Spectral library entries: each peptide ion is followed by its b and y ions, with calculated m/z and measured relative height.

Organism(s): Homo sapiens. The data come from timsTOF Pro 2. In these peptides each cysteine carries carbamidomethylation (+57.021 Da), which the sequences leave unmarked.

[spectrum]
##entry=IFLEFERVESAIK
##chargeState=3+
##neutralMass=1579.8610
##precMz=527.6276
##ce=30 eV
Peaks
260.1969 <26%> (y2),
261.1598 <20%> (b2),
418.2660 <27%> (y4),
539.7982 <45%> (y9²⁺),
582.3084 <100%> (b9²⁺),
604.3195 <97%> (y10²⁺),
646.3770 <21%> (y6),
660.8615 <20%> (y11²⁺),
734.3958 <57%> (y12²⁺),
802.4781 <25%> (y7),
1321.6787 <22%> (b11)

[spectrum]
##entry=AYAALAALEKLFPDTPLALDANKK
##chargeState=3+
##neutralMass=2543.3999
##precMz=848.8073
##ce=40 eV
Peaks
306.1448 <14%> (b3),
377.1819 <29%> (b4),
389.2507 <31%> (y3),
485.2900 <14%> (y9²⁺),
490.2660 <36%> (b5),
561.3031 <37%> (b6),
575.3148 <62%> (y5),
632.3402 <58%> (b7),
641.8537 <58%> (y12²⁺),
688.3988 <100%> (y6),
835.9774 <28%> (y15²⁺),
874.4669 <32%> (b9),
957.0408 <15%> (y17²⁺),
969.5728 <26%> (y9),
992.5593 <32%> (y18²⁺),
1028.0779 <32%> (y19²⁺),
1084.6199 <83%> (y20²⁺),
1115.6459 <13%> (b11),
1155.6570 <32%> (y22²⁺),
1282.7002 <81%> (y12),
1429.7686 <13%> (y13),
1542.8527 <36%> (y14),
1670.9476 <26%> (y15)

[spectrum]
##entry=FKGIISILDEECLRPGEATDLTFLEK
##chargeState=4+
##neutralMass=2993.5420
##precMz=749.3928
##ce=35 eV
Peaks
276.1554 <10%> (y2),
276.1707 <54%> (b2),
323.6998 <33%> (b6²⁺),
333.1921 <23%> (b3),
380.2418 <37%> (b7²⁺),
389.2395 <8%> (y3),
446.2762 <38%> (b4),
494.2973 <85%> (b9²⁺),
536.3079 <40%> (y4),
558.8186 <100%> (b10²⁺),
559.3602 <56%> (b5),
612.3113 <45%> (y11²⁺),
637.3555 <39%> (y5),
646.3923 <45%> (b6),
660.8377 <96%> (y12²⁺),
738.8883 <35%> (y13²⁺),
750.4396 <23%> (y6),
759.4763 <68%> (b7),
795.4303 <19%> (y14²⁺),
837.9478 <37%> (b14²⁺),
865.4666 <45%> (y7),
872.5604 <31%> (b8),
875.4456 <36%> (y15²⁺),
939.9669 <19%> (y16²⁺),
966.5142 <35%> (y8),
979.5062 <48%> (b17²⁺),
987.5873 <43%> (b9),
1004.4882 <80%> (y17²⁺),
1037.5514 <10%> (y9),
1062.0017 <42%> (y18²⁺),
1116.6299 <16%> (b10),
1118.5437 <60%> (y19²⁺),
1123.0621 <39%> (b20²⁺),
1179.6041 <23%> (b21²⁺),
1223.6154 <8%> (y11),
1245.6725 <8%> (b11),
1320.6682 <23%> (y12)

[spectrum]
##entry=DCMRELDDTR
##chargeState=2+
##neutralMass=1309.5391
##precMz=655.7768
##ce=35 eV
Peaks
276.0649 <29%> (b2),
276.1666 <76%> (y2),
391.1936 <30%> (y3),
506.2205 <11%> (y4),
563.2065 <35%> (b4),
619.3046 <34%> (y5),
692.2491 <17%> (b5),
748.3472 <30%> (y6),
805.3331 <20%> (b6),
920.3600 <42%> (b7),
1035.3870 <100%> (b8)

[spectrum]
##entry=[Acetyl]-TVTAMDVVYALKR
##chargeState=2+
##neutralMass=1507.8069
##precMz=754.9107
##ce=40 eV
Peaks
415.2187 <28%> (b4),
416.2980 <15%> (y3),
487.3351 <13%> (y4),
650.3984 <66%> (y5),
661.2861 <14%> (b6),
749.4669 <53%> (y6),
760.3546 <39%> (b7),
848.5353 <47%> (y7),
963.5622 <84%> (y8),
1094.6027 <13%> (y9),
1165.6398 <100%> (y10),
1266.6875 <57%> (y11)

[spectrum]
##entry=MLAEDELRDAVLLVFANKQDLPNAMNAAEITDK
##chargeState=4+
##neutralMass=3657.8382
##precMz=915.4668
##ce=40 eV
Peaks
316.1689 <8%> (b3),
363.1874 <28%> (y3),
476.2715 <7%> (y4),
496.7395 <55%> (y9²⁺),
537.2502 <41%> (b9²⁺),
560.2385 <16%> (b5),
572.7688 <40%> (b10²⁺),
589.2795 <31%> (y11²⁺),
605.3141 <57%> (y5),
622.3030 <40%> (b11²⁺),
637.8059 <51%> (y12²⁺),
676.3512 <31%> (y6),
678.8450 <44%> (b12²⁺),
689.2811 <23%> (b6),
735.3871 <47%> (b13²⁺),
747.3883 <7%> (y7),
802.3651 <19%> (b7),
861.4312 <59%> (y8),
972.4782 <39%> (y18²⁺),
992.4717 <57%> (y9),
1046.0125 <48%> (y19²⁺),
1063.5088 <26%> (y10),
1073.4932 <19%> (b9),
1095.5466 <21%> (y20²⁺),
1136.5857 <100%> (b20²⁺),
1144.5303 <20%> (b10),
1177.5518 <25%> (y11),
1193.1278 <47%> (b21²⁺),
1243.5988 <21%> (b11),
1274.6045 <43%> (y12),
1298.6757 <34%> (b23²⁺),
1356.6827 <41%> (b12),
1387.6886 <16%> (y13),
1469.7668 <16%> (b13),
1502.7156 <52%> (y14),
1568.8352 <46%> (b14)

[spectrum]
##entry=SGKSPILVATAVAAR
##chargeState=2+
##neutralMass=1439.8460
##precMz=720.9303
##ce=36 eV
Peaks
273.1557 <15%> (b3),
317.1932 <11%> (y3),
360.1878 <100%> (b4),
416.2616 <7%> (y4),
457.2405 <8%> (b5),
487.2987 <25%> (y5),
570.3246 <14%> (b6),
588.3464 <18%> (y6),
659.3835 <52%> (y7),
683.4086 <10%> (b7),
758.4519 <38%> (y8),
782.4771 <12%> (b8),
871.5359 <23%> (y9),
984.6201 <14%> (y10),
1081.6729 <63%> (y11),
1168.7048 <23%> (y12)

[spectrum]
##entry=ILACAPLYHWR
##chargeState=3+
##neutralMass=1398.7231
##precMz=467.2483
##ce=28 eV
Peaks
227.1754 <6%> (b2),
331.1639 <16%> (y4²⁺),
361.1983 <40%> (y2),
387.7059 <41%> (y5²⁺),
436.2323 <40%> (y6²⁺),
458.2432 <3%> (b4),
471.7509 <11%> (y7²⁺),
498.2572 <13%> (y3),
529.2803 <17%> (b5),
551.7662 <6%> (y8²⁺),
587.2847 <38%> (y9²⁺),
626.3331 <13%> (b6),
643.8268 <15%> (y10²⁺),
661.3205 <37%> (y4),
774.4045 <27%> (y5),
871.4573 <100%> (y6),
942.4944 <24%> (y7),
1102.5251 <8%> (y8),
1173.5623 <18%> (y9)